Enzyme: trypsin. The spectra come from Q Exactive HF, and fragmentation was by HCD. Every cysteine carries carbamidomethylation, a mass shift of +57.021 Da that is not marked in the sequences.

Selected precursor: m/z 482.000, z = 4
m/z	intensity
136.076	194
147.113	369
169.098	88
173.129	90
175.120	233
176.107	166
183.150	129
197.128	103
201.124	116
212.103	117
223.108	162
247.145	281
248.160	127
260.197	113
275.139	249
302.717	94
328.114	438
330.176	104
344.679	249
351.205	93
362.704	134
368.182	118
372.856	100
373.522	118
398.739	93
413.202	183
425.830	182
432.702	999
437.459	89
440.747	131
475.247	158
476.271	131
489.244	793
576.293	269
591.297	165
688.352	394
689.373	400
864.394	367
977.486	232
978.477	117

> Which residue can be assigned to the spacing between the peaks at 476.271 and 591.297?
The spacing of 115.026 matches aspartate (D), whose residue mass is 115.027.

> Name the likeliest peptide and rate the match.
HGDRTPAELLFPDDITK
Estimated confidence: near certain

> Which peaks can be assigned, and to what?
| m/z | ion |
|---|---|
| 432.702 | b8^2 |
| 489.244 | b9^2 |
| 328.114 | internal PDD |
| 688.352 | y6 |
| 147.113 | y1 |
| 864.394 | b8 |
| 344.679 | y6^2 |
| 977.486 | b9 |
| 591.297 | y5 |
| 476.271 | y4 |
| 248.160 | y2 |
| 368.182 | b7^2 |
| 169.098 | internal PA |

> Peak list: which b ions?
b7, b8 and b9.

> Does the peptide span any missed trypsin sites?
The missed-cleavage count is 1, with no cut after R4.

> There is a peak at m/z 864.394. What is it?
The peak at m/z 864.394 is assigned to b8, which represents the first 8 residues (HGDRTPAE), charge 1+.

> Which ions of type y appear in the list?
y1, y2, y4, y5 and y6.